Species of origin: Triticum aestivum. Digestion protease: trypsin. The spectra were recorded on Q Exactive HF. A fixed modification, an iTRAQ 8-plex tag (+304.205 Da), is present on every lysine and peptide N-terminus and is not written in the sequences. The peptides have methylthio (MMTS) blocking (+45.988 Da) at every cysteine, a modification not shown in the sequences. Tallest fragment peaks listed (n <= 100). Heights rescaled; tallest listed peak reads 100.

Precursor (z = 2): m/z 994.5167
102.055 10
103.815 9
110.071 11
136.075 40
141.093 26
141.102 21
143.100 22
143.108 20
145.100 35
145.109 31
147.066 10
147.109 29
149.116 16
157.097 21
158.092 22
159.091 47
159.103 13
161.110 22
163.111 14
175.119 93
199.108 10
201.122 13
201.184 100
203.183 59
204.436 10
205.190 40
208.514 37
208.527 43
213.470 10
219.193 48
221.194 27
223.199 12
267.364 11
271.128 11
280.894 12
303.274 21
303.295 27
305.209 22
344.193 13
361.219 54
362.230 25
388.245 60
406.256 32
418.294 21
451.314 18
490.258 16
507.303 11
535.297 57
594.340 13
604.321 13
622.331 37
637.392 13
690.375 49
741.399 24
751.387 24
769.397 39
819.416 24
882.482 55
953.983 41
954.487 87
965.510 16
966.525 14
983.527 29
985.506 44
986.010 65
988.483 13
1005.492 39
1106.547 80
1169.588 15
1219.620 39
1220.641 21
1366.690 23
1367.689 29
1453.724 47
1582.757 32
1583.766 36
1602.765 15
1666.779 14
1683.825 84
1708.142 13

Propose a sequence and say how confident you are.
TESFLTWESLESVR
Confidence in the match: firm

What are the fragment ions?
175.119 y1, 361.219 y3, 490.258 y4, 690.375 y6, 819.416 y7, 1005.492 y8, 1106.547 y9, 1219.620 y10, 1366.690 y11, 1453.724 y12, 1582.757 y13, 406.256 b1, 535.297 b2, 622.331 b3, 769.397 b4, 882.482 b5, 983.527 b6, 158.092 y1-NH3, 344.193 y3-NH3, 604.321 b3-H2O, 751.387 b4-H2O, 965.510 b6-H2O, 507.303 a2, 594.340 a3, 741.399 a4, 985.506 prec-H2O++, 201.122 int(SL), 102.055 immonium E, 159.091 immonium W, 305.209 tag ion, 986.010 prec-H2O++ isotope, 1367.689 y11 isotope, 1583.766 y13 isotope

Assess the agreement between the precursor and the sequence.
Calculated m/z: 994.5175; error: -0.8 ppm.

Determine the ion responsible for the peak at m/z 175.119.
The peak at m/z 175.119 is the ion y1, which here means the last residue (R), charge 1+.

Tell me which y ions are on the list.
y1, y3, y4, y6, y7, y8, y9, y10, y11, y12 and y13.